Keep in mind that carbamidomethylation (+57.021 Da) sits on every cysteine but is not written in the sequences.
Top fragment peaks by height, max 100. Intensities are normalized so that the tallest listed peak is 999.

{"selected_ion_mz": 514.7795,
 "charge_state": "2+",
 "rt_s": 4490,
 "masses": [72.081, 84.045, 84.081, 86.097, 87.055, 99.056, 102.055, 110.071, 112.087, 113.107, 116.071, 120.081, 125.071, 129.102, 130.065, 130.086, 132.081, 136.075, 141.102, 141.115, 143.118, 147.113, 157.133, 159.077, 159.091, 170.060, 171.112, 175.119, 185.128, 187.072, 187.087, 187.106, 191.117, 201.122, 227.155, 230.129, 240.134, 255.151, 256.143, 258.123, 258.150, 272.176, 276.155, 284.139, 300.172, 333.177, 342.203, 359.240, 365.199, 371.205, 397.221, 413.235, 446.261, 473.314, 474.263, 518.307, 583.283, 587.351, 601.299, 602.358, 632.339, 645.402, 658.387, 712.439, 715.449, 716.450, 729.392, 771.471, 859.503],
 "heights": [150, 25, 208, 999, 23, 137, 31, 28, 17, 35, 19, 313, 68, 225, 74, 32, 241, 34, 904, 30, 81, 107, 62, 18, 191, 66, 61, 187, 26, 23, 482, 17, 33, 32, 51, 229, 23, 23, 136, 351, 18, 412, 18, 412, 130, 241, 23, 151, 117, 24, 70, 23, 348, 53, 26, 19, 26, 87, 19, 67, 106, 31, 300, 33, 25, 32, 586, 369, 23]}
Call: LWPWIGEK
Probability: 0.98
Theoretical neutral mass: 1027.5491 Da | Mass error: -4.5 ppm | Matched intensity: 40% | Bond coverage: 6 of 7 | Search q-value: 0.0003 | Source protein: Thiaminase-2/PQQC domain-containing protein (DPMN_125119, A0A9D4GTD5) | Taxon: Dreissena polymorpha | Precursor neutral mass: 1027.544 Da | Residues the ladder does not order: L1-W2
Peak annotations: 86.097 Imm-L/I | 729.392 y6 | 272.176 a2 | 446.261 y4 | 333.177 y3 | 129.102 y1-18 | 84.081 Imm-K-17 | 159.091 Imm-W | 300.172 b2 | 365.199 y6(2+) | 147.113 y1 | 632.339 y5 | 397.221 b3 | 130.086 y1-17 | 102.055 Imm-E | 583.283 int. PWIGE | 84.045 Imm-E-18 | 276.155 y2
Likely co-fragmented peptide: AWIAIDIAR (2+, m/z 514.80): 175.119 y1 | 258.123 b2 | 359.240 y3 | 371.205 b3 | 474.263 y4 | 587.351 y5 | 658.387 y6 | 771.471 y7

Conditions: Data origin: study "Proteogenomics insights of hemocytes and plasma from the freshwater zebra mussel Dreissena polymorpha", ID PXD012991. The sample material stems from Dreissena polymorpha. The protease used was trypsin. The instrument in this experiment was Q Exactive.